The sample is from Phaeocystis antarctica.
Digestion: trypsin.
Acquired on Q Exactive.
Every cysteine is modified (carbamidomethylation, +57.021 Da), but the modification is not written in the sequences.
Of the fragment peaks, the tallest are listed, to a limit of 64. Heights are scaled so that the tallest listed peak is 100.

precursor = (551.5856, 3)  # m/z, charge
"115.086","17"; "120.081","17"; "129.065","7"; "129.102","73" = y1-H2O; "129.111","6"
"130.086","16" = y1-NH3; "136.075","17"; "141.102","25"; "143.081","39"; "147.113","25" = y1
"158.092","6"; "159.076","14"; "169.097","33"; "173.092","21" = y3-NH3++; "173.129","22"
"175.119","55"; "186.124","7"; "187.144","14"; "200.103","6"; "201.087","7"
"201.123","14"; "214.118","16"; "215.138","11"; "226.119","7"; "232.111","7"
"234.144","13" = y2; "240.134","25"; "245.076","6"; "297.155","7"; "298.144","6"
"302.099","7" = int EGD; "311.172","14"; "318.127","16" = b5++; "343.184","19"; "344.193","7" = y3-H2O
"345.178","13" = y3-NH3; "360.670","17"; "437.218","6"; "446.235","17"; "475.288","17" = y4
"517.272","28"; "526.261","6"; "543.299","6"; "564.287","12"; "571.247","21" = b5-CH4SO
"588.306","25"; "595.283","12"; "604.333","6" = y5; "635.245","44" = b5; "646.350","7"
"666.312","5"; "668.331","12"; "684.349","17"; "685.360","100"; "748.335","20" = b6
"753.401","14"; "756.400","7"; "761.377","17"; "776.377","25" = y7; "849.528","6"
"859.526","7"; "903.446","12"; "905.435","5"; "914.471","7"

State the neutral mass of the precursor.
By the relation M = (m/z − 1.00728) × 3, M is 1651.735 Da.

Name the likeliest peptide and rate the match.
- SM(ox)REDLEGDELQSK: confident, 99%

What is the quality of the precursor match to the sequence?
Using the theoretical m/z of 551.5859, one obtains an error of -0.6 ppm.

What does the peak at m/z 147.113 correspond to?
m/z 147.113 is identified as y1, representing the last residue (K), charge 1+.

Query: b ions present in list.
b5 and b6.